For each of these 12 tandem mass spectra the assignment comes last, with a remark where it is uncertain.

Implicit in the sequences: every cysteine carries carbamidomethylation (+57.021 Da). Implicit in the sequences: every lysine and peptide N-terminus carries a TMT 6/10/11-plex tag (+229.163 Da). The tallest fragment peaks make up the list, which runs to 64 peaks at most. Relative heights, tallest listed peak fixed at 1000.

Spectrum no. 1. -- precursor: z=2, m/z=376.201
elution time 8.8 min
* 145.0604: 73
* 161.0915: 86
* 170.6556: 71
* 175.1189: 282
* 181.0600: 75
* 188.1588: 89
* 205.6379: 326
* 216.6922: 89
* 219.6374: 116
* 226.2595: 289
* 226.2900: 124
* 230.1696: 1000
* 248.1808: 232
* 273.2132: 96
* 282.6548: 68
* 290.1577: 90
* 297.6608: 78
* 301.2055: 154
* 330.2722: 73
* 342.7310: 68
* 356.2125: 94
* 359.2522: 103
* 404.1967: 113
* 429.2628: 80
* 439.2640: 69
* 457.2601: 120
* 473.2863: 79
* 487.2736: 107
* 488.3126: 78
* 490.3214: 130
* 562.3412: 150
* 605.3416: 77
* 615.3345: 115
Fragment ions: none made
Match: not identified

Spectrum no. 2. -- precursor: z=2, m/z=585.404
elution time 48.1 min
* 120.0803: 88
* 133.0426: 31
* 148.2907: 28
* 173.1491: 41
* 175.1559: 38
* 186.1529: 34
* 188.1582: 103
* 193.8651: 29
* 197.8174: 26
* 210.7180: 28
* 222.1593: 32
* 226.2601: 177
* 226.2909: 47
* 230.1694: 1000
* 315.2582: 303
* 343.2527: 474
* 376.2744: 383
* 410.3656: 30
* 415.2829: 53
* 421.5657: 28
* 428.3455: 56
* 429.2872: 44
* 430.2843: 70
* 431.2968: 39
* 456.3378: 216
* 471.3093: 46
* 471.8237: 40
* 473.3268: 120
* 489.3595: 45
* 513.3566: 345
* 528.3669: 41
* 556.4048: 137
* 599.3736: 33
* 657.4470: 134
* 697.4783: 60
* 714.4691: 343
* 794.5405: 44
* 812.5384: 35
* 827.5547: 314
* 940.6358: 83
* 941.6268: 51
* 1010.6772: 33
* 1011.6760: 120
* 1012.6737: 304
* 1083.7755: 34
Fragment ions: y1 +K 376.2744, y2 +L 489.3595, y4 +AP 657.4470, y5 +G 714.4691, y6 +L 827.5547, b1 +L 343.2527, b2 +L 456.3378, b3 +G 513.3566, b6 +APL 794.5405, a1 315.2582, a2 428.3455, intact tag 230.1694
Match: LLGAPLK
Reliability: 55%

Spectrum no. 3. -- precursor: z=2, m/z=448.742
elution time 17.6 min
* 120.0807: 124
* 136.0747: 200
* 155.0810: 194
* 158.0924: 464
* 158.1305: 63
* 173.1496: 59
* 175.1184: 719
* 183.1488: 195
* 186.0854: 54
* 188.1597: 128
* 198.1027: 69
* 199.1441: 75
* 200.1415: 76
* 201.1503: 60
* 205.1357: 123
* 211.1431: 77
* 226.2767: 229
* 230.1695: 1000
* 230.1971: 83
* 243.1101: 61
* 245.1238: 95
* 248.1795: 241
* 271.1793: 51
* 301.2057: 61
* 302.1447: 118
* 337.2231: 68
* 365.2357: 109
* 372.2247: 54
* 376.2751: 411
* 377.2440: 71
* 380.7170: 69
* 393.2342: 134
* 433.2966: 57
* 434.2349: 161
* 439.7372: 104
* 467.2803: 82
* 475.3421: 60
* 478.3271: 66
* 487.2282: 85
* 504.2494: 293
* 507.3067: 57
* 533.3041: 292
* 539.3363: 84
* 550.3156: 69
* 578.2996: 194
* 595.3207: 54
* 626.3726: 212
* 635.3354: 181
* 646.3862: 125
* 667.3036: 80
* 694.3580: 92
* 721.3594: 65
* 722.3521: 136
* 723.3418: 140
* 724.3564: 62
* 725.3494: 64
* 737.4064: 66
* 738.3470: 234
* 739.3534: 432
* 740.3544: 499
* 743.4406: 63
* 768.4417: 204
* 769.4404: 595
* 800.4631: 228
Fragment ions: none made
Match: none found

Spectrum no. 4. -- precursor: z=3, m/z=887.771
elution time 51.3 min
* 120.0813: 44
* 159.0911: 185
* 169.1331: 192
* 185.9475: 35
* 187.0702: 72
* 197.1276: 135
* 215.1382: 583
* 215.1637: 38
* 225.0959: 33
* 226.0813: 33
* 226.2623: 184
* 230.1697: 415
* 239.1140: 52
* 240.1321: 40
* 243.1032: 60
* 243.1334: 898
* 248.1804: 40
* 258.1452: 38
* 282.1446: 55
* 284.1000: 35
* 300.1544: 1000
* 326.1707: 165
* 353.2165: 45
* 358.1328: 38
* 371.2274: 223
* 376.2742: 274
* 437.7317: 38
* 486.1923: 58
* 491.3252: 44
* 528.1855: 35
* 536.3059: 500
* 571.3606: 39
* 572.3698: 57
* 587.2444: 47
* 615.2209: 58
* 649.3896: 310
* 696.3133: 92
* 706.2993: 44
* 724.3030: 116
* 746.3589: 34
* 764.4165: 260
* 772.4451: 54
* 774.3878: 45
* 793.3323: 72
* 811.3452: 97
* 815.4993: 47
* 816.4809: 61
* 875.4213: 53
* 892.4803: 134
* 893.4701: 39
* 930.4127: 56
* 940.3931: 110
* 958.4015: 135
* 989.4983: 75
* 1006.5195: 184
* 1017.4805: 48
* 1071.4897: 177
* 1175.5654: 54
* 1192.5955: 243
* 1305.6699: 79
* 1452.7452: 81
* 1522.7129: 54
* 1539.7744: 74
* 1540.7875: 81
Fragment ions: none made
Match: unknown

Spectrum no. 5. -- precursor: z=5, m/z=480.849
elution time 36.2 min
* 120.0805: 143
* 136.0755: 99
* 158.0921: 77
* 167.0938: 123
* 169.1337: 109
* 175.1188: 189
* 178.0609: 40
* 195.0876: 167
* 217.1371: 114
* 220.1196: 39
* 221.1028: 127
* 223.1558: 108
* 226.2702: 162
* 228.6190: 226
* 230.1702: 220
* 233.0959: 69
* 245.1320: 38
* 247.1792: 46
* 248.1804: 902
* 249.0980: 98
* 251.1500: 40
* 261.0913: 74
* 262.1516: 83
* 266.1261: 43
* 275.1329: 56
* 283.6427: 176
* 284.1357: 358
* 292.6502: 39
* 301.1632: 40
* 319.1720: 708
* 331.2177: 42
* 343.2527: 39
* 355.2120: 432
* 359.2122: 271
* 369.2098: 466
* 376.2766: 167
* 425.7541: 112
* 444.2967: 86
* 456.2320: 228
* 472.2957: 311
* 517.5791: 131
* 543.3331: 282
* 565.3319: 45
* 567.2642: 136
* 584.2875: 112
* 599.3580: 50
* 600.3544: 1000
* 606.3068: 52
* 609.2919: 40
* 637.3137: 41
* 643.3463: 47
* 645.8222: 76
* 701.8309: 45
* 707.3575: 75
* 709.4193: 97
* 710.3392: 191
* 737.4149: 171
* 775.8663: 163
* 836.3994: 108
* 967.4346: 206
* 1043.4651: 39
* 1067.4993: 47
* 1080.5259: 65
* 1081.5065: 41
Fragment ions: none made
Match: no confident match

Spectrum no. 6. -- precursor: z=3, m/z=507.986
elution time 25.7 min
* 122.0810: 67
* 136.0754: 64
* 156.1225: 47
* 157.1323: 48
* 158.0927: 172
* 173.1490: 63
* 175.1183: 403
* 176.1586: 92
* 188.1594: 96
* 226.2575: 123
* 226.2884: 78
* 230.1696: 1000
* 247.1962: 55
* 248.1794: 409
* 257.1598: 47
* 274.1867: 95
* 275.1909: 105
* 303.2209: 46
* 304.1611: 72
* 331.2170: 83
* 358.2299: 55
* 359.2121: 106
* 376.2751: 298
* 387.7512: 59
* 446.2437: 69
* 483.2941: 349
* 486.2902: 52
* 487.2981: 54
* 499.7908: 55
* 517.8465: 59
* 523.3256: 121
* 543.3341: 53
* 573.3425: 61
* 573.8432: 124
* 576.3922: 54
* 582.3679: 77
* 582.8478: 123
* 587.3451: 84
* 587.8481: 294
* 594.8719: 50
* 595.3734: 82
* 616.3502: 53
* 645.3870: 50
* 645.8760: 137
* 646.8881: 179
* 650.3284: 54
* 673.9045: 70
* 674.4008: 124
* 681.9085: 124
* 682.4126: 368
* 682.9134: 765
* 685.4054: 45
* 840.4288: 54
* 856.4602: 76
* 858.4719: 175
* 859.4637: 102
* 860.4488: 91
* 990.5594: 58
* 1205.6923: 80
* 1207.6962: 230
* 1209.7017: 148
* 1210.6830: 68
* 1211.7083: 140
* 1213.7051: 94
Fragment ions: none made
Match: none found

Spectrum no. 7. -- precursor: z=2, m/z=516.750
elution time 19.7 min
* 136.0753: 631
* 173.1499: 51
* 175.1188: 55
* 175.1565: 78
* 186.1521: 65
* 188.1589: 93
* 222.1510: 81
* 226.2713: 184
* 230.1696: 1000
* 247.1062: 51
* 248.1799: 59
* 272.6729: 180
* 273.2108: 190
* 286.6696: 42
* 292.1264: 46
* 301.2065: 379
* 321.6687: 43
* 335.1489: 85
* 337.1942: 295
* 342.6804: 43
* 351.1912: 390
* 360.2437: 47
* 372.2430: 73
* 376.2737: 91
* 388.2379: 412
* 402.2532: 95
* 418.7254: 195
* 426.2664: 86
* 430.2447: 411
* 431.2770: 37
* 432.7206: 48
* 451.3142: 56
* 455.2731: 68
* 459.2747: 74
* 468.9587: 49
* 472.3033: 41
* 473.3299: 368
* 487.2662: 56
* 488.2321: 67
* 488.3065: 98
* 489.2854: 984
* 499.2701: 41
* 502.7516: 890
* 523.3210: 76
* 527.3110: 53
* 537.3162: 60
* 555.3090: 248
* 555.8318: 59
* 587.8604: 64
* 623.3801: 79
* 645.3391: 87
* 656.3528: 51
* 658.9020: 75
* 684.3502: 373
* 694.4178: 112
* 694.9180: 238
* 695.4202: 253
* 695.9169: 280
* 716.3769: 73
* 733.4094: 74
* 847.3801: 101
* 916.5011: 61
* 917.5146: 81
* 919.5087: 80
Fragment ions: none made
Match: unassigned

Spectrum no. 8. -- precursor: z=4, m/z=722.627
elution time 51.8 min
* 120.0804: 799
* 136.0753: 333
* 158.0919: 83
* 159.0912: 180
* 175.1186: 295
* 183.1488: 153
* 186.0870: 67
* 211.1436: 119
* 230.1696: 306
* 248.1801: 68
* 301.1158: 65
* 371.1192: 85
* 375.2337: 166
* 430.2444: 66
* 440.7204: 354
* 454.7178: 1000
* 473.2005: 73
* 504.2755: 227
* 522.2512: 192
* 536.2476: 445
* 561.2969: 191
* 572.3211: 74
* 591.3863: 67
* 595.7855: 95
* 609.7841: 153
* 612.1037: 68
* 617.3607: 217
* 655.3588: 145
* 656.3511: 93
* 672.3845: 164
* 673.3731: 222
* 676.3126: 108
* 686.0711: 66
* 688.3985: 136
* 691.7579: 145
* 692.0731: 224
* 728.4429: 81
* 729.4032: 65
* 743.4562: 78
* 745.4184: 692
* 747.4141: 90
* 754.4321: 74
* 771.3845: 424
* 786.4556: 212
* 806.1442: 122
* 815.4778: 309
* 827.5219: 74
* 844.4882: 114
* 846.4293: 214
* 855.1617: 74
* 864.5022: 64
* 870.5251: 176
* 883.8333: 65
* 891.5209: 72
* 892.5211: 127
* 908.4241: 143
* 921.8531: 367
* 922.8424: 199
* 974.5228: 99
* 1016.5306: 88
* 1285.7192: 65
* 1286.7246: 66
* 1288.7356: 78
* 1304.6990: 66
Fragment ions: none made
Match: none found

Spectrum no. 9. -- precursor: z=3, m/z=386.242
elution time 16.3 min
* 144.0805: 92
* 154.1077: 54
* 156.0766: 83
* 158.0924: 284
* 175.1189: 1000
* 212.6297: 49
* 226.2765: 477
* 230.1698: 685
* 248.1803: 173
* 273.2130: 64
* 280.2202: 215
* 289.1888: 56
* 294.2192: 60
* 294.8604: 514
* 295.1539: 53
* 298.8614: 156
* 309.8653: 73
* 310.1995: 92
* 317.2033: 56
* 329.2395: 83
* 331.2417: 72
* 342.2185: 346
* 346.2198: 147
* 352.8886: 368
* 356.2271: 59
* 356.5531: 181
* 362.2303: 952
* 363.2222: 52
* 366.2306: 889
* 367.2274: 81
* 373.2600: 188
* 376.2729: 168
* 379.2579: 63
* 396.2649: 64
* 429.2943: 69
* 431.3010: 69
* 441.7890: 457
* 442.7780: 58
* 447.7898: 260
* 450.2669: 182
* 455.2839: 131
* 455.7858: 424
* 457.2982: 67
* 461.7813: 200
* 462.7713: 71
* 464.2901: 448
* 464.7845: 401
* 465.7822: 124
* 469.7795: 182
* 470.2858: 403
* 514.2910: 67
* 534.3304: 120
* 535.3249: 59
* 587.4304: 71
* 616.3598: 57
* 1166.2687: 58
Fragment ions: none made
Match: no reliable match

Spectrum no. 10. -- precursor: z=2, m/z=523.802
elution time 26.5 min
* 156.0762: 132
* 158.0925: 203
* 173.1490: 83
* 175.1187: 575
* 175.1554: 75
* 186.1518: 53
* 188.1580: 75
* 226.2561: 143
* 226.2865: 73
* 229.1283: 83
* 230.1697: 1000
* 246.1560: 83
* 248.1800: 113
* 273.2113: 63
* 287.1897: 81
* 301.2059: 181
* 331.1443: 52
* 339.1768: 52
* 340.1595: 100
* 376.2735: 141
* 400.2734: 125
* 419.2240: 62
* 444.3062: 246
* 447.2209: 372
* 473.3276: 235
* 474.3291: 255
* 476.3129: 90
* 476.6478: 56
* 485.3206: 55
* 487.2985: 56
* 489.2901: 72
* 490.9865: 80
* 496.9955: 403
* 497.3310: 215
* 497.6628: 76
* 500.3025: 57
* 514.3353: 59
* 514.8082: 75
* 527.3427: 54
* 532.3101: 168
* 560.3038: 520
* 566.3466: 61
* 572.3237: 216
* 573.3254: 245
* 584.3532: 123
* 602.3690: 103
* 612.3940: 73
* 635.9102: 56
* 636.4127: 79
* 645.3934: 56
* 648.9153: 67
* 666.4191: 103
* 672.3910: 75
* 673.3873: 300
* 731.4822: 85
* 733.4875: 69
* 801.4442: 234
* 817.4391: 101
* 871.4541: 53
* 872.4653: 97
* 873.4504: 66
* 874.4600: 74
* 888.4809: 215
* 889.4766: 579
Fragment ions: none made
Match: unidentified

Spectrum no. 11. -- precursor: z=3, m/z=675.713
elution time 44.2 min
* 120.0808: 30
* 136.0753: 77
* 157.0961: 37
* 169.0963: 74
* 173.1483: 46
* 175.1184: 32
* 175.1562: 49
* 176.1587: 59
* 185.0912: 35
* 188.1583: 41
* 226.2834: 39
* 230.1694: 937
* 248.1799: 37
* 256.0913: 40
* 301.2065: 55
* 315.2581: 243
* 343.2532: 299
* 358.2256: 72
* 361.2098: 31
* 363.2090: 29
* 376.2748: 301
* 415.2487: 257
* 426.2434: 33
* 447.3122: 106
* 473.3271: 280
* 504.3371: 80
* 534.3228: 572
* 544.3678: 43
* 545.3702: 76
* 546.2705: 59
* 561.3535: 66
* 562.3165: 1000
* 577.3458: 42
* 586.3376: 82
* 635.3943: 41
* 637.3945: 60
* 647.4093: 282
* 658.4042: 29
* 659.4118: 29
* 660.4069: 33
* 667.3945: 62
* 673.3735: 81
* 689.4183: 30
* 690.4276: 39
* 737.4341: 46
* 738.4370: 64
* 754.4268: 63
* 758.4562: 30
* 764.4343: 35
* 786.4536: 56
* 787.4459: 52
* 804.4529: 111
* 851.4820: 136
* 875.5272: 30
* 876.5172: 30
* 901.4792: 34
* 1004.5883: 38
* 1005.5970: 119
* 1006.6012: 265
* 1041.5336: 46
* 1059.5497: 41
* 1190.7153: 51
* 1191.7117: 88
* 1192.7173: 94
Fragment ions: none made
Match: unknown

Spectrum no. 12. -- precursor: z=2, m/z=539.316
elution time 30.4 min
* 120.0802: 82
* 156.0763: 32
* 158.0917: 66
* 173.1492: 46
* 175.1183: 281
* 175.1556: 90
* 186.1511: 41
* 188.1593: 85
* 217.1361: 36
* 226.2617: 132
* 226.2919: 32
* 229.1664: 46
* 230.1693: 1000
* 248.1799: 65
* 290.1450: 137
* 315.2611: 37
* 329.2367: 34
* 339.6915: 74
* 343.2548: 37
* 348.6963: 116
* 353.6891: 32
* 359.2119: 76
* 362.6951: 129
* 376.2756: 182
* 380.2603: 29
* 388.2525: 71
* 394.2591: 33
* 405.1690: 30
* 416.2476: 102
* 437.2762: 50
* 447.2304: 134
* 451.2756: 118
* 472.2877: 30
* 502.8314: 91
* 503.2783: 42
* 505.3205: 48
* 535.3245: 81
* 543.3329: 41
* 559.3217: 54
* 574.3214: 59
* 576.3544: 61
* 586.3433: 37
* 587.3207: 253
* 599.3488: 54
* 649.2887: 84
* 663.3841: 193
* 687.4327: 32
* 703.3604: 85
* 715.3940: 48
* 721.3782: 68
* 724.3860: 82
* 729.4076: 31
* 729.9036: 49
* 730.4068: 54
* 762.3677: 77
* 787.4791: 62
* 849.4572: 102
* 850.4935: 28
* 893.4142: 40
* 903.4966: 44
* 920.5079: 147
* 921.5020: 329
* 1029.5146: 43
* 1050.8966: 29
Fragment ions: none made
Match: unidentified

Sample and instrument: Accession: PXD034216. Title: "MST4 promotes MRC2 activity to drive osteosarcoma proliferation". Sampled organism(s): Homo sapiens. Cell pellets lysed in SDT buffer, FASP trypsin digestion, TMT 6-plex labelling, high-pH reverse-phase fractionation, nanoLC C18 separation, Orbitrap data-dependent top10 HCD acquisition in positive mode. The protease used was trypsin. Fragmentation: HCD; instrument: Orbitrap Fusion.